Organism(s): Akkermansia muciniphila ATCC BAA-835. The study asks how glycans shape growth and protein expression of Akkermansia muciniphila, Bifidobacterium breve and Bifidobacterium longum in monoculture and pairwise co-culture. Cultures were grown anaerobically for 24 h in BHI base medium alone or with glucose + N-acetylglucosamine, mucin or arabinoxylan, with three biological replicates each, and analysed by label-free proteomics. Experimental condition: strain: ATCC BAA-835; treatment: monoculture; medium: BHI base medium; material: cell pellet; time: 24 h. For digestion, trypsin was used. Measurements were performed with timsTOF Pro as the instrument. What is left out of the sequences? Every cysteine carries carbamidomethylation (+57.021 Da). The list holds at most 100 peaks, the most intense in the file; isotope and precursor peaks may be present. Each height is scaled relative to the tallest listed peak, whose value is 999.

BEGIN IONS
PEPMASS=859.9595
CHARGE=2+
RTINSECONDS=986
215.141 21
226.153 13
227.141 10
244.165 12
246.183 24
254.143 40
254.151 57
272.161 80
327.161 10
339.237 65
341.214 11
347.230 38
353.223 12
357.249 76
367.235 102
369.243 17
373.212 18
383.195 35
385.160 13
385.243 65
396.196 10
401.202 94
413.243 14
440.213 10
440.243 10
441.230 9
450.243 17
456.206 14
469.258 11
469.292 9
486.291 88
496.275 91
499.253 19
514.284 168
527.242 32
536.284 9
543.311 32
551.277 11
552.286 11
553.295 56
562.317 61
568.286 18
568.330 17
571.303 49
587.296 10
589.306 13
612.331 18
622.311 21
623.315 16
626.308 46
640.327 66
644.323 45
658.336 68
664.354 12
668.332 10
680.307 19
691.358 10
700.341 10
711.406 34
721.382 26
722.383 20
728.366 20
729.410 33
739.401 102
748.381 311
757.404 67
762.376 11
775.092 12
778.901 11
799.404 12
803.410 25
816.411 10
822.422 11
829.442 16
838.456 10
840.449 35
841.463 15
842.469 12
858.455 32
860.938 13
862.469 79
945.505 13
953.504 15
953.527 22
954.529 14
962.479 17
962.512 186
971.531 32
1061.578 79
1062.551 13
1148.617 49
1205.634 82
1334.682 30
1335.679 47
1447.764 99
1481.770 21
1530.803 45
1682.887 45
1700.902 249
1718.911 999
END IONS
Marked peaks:
- 246.183: y2 +VK
- 347.230: y3 +T
- 562.317: y5 +NT
- 691.358: y6 +E
- 748.381: y7 +G
- 962.512: y9 +TL
- 1061.578: y10 +V
- 1148.617: y11 +S
- 1205.634: y12 +G
- 1334.682: y13 +E
- 1447.764: y14 +I
- 803.410: y16++ +GT
- 272.161: b3 +LGT
- 385.243: b4 +I
- 514.284: b5 +E
- 571.303: b6 +G
- 658.336: b7 +S
- 757.404: b8 +V
- 971.531: b10 +TL
- 1530.803: y15-H2O
- 254.151: b3-H2O
- 367.235: b4-H2O
- 496.275: b5-H2O
- 553.295: b6-H2O
- 640.327: b7-H2O
- 739.401: b8-H2O
- 840.449: b9-H2O
- 953.527: b10-H2O
- 244.165: a3
- 357.249: a4
- 486.291: a5
- 543.311: a6
- 729.410: a8
- 1718.911: parent
- 401.202: GTIE internal
- 954.529: b10-H2O M+1
- 1335.679: y13 M+1
Sequences that fit:
1. LGTIEGSVTLGENTTVK (99%)
Modifications: none
Error: -3.1 ppm
Matched intensity: 71%
Bonds covered: 12 of 16
Protein match: Outer membrane autotransporter barrel domain protein (Amuc_0687, B2UPY9)
Species: Akkermansia muciniphila